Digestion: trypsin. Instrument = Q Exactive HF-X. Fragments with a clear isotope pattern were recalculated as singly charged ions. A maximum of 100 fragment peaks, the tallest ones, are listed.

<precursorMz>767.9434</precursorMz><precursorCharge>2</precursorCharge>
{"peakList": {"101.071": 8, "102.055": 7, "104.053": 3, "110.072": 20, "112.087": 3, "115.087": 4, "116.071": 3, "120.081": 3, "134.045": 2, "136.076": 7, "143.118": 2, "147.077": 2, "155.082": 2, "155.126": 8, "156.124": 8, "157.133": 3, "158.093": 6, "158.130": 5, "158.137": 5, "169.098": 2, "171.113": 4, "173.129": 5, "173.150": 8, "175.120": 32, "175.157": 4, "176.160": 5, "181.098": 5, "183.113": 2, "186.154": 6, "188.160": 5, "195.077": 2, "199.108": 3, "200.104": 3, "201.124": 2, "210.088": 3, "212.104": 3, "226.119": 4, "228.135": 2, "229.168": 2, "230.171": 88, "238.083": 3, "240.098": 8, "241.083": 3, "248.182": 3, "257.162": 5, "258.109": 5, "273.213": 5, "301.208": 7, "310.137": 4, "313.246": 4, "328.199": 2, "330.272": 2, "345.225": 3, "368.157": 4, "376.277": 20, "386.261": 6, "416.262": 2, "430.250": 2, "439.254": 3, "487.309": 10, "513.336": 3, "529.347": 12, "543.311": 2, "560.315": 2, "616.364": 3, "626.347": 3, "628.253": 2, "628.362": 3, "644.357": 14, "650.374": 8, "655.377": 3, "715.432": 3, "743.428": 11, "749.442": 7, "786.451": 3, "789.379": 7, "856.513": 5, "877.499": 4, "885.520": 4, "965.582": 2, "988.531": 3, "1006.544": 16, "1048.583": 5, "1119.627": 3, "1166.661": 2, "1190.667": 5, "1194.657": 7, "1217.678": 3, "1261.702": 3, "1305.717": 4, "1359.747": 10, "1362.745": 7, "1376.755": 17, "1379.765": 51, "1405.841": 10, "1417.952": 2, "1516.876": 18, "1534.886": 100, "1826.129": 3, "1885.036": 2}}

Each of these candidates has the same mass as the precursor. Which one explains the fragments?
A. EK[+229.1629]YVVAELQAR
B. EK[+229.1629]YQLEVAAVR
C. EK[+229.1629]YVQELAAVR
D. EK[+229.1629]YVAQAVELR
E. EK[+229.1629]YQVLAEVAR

(C)
A count of matched b and y ions gives 8 for A, 12 for B, 18 for C, 8 for D and 10 for E.

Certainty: very strong, 99%
Fragment annotation: [(175.120, "y1"), (345.225, "y3"), (416.262, "y4"), (529.347, "y5"), (786.451, "y7"), (885.520, "y8"), (1048.583, "y9"), (1405.841, "y10"), (487.309, "b2"), (650.374, "b3"), (749.442, "b4"), (877.499, "b5"), (439.254, "b5^2"), (1006.544, "b6"), (1119.627, "b7"), (560.315, "b7^2"), (1190.667, "b8"), (1261.702, "b9"), (158.093, "y1-NH3"), (257.162, "y2-NH3"), (328.199, "y3-NH3"), (430.250, "b5-H2O^2"), (988.531, "b6-H2O"), (102.055, "a1"), (1534.886, "precursor"), (101.071, "imm. Q"), (112.087, "imm. R-NH3"), (136.076, "imm. Y"), (230.171, "tag ion")]